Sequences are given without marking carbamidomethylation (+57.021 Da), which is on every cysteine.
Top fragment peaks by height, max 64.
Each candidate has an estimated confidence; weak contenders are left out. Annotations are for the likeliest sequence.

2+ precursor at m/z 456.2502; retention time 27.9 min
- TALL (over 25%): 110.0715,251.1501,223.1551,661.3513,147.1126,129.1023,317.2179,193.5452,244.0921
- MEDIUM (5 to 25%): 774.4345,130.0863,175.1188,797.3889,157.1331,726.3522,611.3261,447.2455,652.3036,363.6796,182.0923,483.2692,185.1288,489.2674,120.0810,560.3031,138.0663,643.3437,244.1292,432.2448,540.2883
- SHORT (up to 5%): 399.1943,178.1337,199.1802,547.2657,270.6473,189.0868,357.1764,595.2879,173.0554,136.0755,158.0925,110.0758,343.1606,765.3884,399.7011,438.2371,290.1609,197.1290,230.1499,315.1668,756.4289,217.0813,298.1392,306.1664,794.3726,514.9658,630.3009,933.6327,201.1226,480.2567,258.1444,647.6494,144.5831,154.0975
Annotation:
110.0715: imm(H)
129.1023: y1-H2O
130.0863: y1-NH3
147.1126: y1
173.0554: int GN(deam)
223.1551: a2
244.0921: int AGN(deam)
251.1501: b2
317.2179: y3
343.1606: int GN(deam)GL
432.2448: y4
447.2455: p-H2O²⁺
480.2567: b5
489.2674: y5
560.3031: y6
595.2879: b6
643.3437: y7-H2O
652.3036: b7
661.3513: y7
756.4289: y8-H2O
765.3884: b8
774.4345: y8
Call: HLTAGN(deam)GLK - 99%
Modifications: deamidation on N6
Formula: C39H66N12O13
Calculated monoisotopic mass: 910.4872 Da
Precursor mass error: -1.5 ppm
Share of listed intensity explained: 66%
Backbone bonds with an ion: 8 of 8
Protein match: Cell adhesion molecule-related/down-regulated by oncogenes (CDON, Q4KMG0)
Measured neutral mass: 910.486 Da
Order taken from the database: none

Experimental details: Sample from Homo sapiens. The sample: extract: depleted plasma, basic reversed-phase peptide fraction; fraction: 2. Digestion: trypsin. The fragmentation method was HCD.